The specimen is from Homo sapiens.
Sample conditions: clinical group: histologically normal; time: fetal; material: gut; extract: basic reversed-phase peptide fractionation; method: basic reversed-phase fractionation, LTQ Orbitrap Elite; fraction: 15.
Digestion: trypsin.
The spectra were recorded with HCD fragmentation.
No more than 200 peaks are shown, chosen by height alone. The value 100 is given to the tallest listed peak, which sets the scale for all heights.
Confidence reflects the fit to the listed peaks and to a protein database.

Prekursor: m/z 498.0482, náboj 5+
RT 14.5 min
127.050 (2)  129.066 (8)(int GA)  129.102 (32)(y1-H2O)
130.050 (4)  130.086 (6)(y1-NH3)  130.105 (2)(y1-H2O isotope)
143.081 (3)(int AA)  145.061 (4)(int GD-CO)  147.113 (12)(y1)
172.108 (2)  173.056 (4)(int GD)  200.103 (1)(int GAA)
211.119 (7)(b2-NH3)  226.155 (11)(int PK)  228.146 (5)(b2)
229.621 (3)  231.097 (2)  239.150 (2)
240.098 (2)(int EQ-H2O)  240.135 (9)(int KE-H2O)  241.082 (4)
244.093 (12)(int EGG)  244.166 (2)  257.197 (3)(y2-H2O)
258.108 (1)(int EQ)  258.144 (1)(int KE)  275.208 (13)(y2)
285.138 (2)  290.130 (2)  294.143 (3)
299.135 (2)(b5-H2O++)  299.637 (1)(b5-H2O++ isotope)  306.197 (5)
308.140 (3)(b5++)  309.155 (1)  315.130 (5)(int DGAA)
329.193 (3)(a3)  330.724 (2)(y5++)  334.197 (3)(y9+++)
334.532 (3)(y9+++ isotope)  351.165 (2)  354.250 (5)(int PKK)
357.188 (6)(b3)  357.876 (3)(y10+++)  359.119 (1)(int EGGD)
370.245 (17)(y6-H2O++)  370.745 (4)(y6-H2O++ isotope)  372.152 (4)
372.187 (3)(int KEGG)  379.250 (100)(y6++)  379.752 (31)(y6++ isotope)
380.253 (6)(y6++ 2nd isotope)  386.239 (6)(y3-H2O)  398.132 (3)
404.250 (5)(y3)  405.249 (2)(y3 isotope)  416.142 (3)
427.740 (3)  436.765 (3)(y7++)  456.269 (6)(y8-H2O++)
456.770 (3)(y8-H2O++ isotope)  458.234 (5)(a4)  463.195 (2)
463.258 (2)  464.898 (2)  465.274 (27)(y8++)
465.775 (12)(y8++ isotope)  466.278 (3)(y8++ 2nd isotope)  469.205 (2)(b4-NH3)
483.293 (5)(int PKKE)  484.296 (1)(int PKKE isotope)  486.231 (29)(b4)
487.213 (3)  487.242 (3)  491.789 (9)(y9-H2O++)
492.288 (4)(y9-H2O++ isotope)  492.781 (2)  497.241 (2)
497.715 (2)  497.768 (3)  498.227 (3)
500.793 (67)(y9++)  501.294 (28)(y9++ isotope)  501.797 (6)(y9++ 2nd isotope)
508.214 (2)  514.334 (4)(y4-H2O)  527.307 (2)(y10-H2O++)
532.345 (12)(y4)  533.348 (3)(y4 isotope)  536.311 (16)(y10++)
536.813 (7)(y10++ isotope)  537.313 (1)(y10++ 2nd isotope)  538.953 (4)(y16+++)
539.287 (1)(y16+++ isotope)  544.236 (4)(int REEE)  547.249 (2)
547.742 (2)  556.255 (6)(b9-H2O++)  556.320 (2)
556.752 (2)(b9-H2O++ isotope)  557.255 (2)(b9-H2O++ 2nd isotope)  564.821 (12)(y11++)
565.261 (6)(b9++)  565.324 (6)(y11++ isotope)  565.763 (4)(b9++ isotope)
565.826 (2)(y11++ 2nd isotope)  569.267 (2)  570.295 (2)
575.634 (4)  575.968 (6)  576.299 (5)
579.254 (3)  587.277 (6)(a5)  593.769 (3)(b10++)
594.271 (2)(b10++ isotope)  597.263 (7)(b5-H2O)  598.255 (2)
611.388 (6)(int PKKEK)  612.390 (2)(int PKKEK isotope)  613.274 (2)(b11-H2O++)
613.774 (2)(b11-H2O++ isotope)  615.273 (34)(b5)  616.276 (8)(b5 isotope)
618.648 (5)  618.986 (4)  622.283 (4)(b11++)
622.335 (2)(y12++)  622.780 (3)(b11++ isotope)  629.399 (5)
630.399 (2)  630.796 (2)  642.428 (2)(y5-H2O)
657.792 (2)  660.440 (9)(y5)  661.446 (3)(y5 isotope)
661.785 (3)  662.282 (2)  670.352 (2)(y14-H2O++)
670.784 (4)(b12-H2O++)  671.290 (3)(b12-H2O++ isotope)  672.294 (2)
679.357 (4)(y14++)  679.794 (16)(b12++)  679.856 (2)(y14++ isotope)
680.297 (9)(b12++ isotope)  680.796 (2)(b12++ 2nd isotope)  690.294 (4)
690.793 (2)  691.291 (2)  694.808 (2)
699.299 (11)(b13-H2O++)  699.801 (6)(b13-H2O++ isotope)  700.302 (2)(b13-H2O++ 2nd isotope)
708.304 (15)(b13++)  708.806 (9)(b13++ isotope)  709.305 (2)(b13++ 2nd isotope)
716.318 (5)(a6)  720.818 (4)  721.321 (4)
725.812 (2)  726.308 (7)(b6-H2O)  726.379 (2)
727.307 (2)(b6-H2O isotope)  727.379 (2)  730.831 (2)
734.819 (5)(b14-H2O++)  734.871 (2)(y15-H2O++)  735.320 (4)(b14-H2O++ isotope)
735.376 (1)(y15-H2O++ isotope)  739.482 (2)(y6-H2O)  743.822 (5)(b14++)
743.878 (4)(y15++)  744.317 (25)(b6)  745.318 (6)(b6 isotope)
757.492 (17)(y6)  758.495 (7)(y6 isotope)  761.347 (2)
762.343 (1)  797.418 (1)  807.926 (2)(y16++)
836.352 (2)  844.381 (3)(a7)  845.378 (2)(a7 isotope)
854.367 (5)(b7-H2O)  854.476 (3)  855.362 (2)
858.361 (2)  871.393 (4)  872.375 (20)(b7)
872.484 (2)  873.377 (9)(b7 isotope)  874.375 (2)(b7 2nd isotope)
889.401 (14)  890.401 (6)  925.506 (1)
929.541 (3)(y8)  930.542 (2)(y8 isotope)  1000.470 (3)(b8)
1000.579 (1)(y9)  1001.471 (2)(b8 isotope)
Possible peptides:
#1 AREEEEQKEGGDGAAGDPKKEKK (99%)
Modified residues: none
Molecular formula: C101H168N32O41
Precursor mass error: +0.1 ppm
Matched intensity: 83%
Bond coverage: 21 of 22
Protein: 28 kDa heat- and acid-stable phosphoprotein (PDAP1, Q13442)
Protein positions: 34-56
Measured neutral mass: 2485.205 Da